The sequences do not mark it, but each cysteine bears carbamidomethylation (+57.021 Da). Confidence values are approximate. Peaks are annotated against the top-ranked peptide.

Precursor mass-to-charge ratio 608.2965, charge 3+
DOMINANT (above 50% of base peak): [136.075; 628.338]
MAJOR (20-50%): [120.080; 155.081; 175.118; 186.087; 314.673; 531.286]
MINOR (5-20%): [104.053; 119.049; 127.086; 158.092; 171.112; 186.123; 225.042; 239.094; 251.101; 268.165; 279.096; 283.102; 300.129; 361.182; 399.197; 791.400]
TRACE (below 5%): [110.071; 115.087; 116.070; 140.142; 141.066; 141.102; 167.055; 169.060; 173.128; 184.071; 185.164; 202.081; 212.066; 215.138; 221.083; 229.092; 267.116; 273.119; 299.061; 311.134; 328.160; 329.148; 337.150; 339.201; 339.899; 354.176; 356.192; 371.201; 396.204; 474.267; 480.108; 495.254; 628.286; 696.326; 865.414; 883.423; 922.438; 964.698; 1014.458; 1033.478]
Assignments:
y1: 175.118
y3: 361.182
y4: 474.267
y5: 531.286
y6: 628.338
y6(2+): 314.673
y7: 791.400
y7(2+): 396.204
y8: 922.438
b2: 186.087
b3: 300.129
b4: 399.197
y2-NH3: 273.119
b2-NH3: 169.060
b3-NH3: 283.102
b5-NH3: 495.254
b8-NH3: 696.326
b10-H2O: 883.423
b11-H2O: 1014.458
a2: 158.092
a4: 371.201
int PG-CO: 127.086
int PG: 155.081
int GI: 171.112
int SGG-H2O: 184.071
int SGG: 202.081
int NN: 229.092
int PGI: 268.165
int NNV: 328.160
int PGIA: 339.201
immonium M: 104.053
immonium Y: 136.075
Ranking:
1. ANNVLSGGSTMYPGIADR: 99%
PTMs: none | Elemental formula: C76H123N23O27S | Monoisotopic mass: 1821.8679 Da | Mass error: -0.2 ppm | Explained intensity: 76% | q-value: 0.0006 | Observed mass: 1821.868 Da | Specificity: one end was not made by the enzyme | Order not shown by the fragments: A1-N2, L5-T10, A16-D17

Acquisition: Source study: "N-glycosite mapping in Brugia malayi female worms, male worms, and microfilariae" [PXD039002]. Sampled organism(s): Brugia malayi. Sample conditions: material: whole worms; time: adult female; treatment: PNGase F deglycosylation in 18O water; extract: total tryptic peptides (no enrichment). Peptides were produced with trypsin as the protease. Instrument used: Q Exactive. Fragmentation used: HCD.